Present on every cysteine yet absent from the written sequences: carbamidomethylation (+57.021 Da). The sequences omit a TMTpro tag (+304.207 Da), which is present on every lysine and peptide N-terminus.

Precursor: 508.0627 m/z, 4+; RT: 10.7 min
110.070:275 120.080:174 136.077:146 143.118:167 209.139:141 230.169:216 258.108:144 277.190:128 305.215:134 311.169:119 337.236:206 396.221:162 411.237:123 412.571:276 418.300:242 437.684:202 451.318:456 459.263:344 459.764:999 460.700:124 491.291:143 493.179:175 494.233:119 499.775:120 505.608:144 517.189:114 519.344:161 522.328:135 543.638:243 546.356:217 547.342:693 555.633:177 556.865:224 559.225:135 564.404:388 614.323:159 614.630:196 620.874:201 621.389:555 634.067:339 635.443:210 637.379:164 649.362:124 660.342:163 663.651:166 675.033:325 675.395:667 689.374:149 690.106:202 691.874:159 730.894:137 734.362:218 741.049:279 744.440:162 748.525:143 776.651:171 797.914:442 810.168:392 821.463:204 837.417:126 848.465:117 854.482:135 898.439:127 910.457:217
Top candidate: LEAGLEQVHLALK (very strong)
Elemental formula: C80[13C]14H159N19[15N]4O25 | Calculated mass: 2028.2229 Da | Explained intensity: 29% | Cleavages seen: 9 of 12 | Species: Homo sapiens | Observed mass: 2028.222 Da | Residues the ladder does not order: A3-G4, Q7-H9
Peak annotations: y(1) 451.318 | y(2) 564.404 | y(3) 635.443 | y(4) 748.525 | y(7)++ 556.865 | y(8)++ 621.389 | b(1) 418.300 | b(2) 547.342 | b(4) 675.395 | a(2) 519.344 | EAG internal 258.108 | imm H 110.070 | intact tag 305.215

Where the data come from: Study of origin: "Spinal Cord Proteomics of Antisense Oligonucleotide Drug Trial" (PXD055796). Material from Homo sapiens was analysed. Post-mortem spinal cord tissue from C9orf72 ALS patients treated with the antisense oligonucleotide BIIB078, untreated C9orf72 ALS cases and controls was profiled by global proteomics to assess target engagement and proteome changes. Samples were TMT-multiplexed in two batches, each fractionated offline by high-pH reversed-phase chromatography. Recorded for this sample: run type: fraction series; material: spinal cord tissue; extract: high-pH reversed-phase peptide fraction; fraction: 05. The protease used was trypsin. The spectra come from Orbitrap Astral, and fragmentation was by HCD.